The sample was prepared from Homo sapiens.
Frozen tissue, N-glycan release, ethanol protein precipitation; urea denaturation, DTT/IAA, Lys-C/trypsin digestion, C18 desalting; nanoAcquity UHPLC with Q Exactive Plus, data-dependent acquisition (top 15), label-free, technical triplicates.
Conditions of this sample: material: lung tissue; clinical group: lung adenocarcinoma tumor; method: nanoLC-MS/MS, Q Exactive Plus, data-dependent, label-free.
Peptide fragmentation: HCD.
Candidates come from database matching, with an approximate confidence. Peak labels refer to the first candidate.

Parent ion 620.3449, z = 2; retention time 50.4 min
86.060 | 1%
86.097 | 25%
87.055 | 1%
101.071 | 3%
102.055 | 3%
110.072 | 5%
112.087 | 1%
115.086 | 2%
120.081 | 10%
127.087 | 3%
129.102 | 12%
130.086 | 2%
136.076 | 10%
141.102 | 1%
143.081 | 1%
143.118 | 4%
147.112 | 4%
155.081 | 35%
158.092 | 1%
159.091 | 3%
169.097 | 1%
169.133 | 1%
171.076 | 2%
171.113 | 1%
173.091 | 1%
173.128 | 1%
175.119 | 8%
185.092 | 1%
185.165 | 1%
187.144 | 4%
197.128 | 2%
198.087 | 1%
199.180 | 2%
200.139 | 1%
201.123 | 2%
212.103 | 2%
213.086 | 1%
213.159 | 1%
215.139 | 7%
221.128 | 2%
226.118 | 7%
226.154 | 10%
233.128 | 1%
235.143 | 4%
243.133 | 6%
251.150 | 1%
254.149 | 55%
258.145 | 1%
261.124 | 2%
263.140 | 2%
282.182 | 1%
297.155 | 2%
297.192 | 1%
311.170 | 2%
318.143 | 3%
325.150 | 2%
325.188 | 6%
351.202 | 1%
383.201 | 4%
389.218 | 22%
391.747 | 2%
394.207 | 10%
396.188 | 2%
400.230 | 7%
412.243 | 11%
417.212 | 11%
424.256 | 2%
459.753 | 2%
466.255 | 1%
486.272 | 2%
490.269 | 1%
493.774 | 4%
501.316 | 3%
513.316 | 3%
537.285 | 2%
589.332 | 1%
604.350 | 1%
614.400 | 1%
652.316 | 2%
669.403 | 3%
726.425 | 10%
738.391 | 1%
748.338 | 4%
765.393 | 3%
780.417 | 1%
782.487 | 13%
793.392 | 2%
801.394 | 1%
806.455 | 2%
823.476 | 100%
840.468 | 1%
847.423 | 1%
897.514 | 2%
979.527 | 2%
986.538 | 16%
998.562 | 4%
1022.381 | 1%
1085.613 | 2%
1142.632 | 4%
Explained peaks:
y1 +R	175.119
y4 +PGA	400.230
y5 +L	513.316
y7 +GV	669.403
y8 +G	726.425
y9 +P	823.476
y9(2+)	412.243
y10 +Y	986.538
y10(2+)	493.774
y11 +V	1085.613
y12 +G	1142.632
b2 +PG	155.081
b3 +V	254.149
b4 +Y	417.212
b9	840.468
y1-NH3	158.092
y4-NH3	383.201
y9-NH3	806.455
a2	127.087
a3	226.154
a4	389.218
VL-CO internal	185.165
PGG internal	212.103
VL internal	213.159
PGA internal	226.118
YP-CO internal	233.128
VY-CO internal	235.143
YP internal	261.124
VY internal	263.140
PGGV internal	311.170
YPG internal	318.143
PGGVL internal	424.256
immonium L/I	86.097
immonium R-NH3	112.087
immonium Y	136.076
Putative peptide: PGVYPGGVLPGAR
Estimated confidence: confident, 99%
PTMs: none
Elemental formula: C57H90N16O15
Theoretical neutral mass: 1238.6772 Da
Precursor mass error: -1.5 ppm
Matched intensity: 69%
Bonds covered: 9 of 12
Protein match: Elastin (ELN, P15502)
Residues: 147-159
Order not fixed by the main ion series: G7-V8, P10-A12